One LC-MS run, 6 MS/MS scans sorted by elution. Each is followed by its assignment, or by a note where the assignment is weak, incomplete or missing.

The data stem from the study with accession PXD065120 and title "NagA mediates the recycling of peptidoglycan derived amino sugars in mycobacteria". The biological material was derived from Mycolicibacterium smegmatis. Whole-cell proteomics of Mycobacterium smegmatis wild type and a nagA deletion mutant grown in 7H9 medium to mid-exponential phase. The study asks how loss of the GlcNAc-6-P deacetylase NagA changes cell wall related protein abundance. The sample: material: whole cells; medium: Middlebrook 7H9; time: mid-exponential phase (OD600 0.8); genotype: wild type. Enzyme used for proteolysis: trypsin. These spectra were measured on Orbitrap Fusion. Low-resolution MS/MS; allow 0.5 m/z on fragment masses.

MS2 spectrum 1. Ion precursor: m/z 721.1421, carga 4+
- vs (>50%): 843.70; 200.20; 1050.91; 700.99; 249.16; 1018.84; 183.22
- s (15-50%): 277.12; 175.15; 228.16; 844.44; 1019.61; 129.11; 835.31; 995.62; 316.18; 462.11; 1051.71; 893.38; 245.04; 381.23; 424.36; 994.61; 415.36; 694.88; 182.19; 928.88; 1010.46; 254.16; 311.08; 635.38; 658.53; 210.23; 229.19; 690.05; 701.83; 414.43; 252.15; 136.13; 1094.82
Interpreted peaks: y(4) 462.11, y(15)^2 843.70, y(17)^2 +AV 928.88, y(19)^2 +PM[+15.9949] 1050.91, y(19)^3 700.99, b(2) +QV 228.16, b(16)^2 844.44, y(1)-H2O 129.11, b(2)-H2O 210.23, b(4)-NH3 381.23, a(2) 200.20, y(16)^2 or b(17)^2 893.38
Proposed peptide: QVIGLGTIPM[+15.9949]AVPHTRPVNLTAHSNNK
Est. probability: 90%
Error: +0.0 ppm | Backbone bonds with an ion: 6 of 26 | Residues the ladder does not order: Q1-V2, I3-I8, P9-M10, A11-V12, P13-R16, P17-H23, S24-K27

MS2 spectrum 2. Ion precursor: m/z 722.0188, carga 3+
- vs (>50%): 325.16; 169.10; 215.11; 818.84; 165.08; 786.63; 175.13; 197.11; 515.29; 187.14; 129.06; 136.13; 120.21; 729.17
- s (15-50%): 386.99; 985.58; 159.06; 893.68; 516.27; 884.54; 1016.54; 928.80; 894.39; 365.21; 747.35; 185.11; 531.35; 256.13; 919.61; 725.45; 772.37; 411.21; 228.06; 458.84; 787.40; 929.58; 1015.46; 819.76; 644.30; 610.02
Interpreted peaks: y(1) +R 175.13, y(4) +EIN 531.35, y(6) +TD 747.35, y(7) +H 884.54, y(8) +T 985.58, immonium W 159.06
Proposed peptide: DWAHTAVGDLITHTDEINR
Est. probability: 90%
Error: +0.0 ppm | Backbone bonds with an ion: 5 of 18 | Residues the ladder does not order: D1-I11, T14-D15, E16-N18

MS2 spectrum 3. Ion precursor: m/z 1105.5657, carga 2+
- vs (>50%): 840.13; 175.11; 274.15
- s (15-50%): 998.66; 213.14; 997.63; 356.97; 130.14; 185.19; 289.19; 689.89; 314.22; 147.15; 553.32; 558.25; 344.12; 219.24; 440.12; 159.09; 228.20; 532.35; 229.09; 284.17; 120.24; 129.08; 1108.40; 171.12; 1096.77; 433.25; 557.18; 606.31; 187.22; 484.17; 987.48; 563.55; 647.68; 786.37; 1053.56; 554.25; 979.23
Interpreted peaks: y(1) +R 175.11, y(2) +V 274.15, y(14)^2 840.13, b(2) +FA 219.24, b(5) +VVD 532.35, y(6)-NH3 786.37, precursor-H2O^2 1096.77
Proposed peptide: FAVVDVEIGQEGYRPFEVR
Est. probability: 90%
Error: +0.0 ppm | Backbone bonds with an ion: 4 of 18 | Residues the ladder does not order: F1-A2, V3-D5, V6-E17

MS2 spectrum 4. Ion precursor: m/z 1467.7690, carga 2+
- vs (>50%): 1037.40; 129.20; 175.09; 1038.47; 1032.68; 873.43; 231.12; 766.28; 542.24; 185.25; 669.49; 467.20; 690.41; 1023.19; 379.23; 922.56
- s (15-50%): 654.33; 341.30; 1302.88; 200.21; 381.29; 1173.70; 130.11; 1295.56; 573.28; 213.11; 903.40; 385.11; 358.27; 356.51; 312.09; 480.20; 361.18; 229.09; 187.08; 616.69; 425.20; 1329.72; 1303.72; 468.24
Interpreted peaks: y(3) +LTK 361.18, y(5) +LV 573.28, y(11) 1173.70, b(8) 922.56, b(9) +D 1037.40, b(3)-H2O 312.09, b(4)-H2O 425.20, b(6)-H2O 690.41, b(9) iso1 1038.47
Proposed peptide: ELSIKHDVDPNEVVSVGDEVEALVLTK
Est. probability: 60%
Runners-up: something else [40%]

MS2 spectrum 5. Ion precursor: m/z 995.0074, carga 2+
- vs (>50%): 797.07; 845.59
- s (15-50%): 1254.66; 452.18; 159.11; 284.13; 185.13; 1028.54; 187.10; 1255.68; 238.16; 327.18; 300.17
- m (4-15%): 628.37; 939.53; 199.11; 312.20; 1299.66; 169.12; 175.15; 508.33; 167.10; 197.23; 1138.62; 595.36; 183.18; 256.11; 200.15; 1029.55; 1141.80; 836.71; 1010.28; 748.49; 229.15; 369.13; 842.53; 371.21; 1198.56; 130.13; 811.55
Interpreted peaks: y(1) +R 175.15, y(4) +GGY 452.18, y(12) 1198.56, y(13) +T 1299.66, y(15)^2 +PV 748.49, y(16)^2 +P 797.07, y(17)^2 +P 845.59, b(2) +DA 187.10, b(3) +L 300.17, b(2)-H2O 169.12, a(2) 159.11
Proposed peptide: DALPPPVTGSVFGALDGGYR
Est. probability: 90%
Error: -0.0 ppm | Backbone bonds with an ion: 8 of 19 | Residues the ladder does not order: D1-A2, P6-V7, G9-D16, G17-Y19

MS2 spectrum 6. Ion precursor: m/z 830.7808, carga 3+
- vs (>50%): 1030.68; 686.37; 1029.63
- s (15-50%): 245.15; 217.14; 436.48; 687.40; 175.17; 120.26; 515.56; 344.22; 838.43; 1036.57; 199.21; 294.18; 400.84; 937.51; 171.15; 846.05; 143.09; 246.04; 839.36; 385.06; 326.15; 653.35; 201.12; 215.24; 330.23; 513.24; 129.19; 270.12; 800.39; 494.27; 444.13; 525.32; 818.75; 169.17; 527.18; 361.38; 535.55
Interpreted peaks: y(3) +TLK 361.38, y(6) +PLD 686.37, y(9) +PFV 1029.63, y(9)^2 515.56, y(15)^2 846.05, b(2) +TP 199.21, b(3) +A 270.12, b(6) +LAA 525.32, b(7) +Q 653.35, b(8) +F 800.39, b(8)^2 400.84, y(1)-H2O 129.19, b(11)-H2O^2 535.55, a(2) 171.15, immonium F 120.26, y(6) iso1 687.40
Proposed peptide: TPALAAQFASEFNIPFVPLDTLK
Est. probability: 90%
Error: -0.0 ppm | Backbone bonds with an ion: 8 of 22 | Residues the ladder does not order: T1-P2, L4-A6, A9-I14, P15-V17, P18-D20, T21-K23